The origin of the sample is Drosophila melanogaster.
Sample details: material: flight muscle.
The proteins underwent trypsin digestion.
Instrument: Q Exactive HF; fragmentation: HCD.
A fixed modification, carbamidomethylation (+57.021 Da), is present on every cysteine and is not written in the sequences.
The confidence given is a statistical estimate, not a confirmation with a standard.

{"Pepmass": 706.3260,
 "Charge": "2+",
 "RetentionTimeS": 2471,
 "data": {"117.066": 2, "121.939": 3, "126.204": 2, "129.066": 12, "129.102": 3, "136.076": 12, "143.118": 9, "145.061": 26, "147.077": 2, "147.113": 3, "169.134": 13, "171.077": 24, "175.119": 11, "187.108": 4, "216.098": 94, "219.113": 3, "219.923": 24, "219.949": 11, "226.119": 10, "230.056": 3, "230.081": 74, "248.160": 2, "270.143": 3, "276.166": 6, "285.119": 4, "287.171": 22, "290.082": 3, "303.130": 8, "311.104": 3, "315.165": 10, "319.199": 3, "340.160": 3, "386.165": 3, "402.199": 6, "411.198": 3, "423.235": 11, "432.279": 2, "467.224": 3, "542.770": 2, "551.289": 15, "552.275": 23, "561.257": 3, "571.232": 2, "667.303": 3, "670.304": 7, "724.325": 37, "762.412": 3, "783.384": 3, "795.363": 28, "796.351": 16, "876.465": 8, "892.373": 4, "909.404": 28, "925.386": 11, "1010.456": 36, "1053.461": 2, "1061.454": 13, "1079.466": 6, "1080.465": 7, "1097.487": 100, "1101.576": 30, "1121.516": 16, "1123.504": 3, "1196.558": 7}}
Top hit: SGAVSTNAGDEFTR
Confidence: very strong
Modified residues: none | Molecular formula: C57H90N18O24 | Calculated mass: 1410.6375 Da | Mass error: -0.1 ppm | Intensity explained: 58% | Backbone bonds with an ion: 12 of 13 | From protein: Cytochrome P450 4e2 (Cyp4e2, Q27606) | Location: 260-273 | Species: Drosophila melanogaster | Observed mass: 1410.637 Da
Interpreted peaks:
ion	m/z
a2	117.066
int GA	129.066
b2	145.061
y1	175.119
int VS	187.108
b3	216.098
y2	276.166
int STN-H2O	285.119
a4	287.171
int STN	303.130
b4	315.165
b5	402.199
y3	423.235
y4	552.275
y5	667.303
y6	724.325
y7	795.363
y8-NH3	892.373
y8	909.404
y9	1010.456
y10-H2O	1079.466
y10-NH3	1080.465
y10	1097.487
y11	1196.558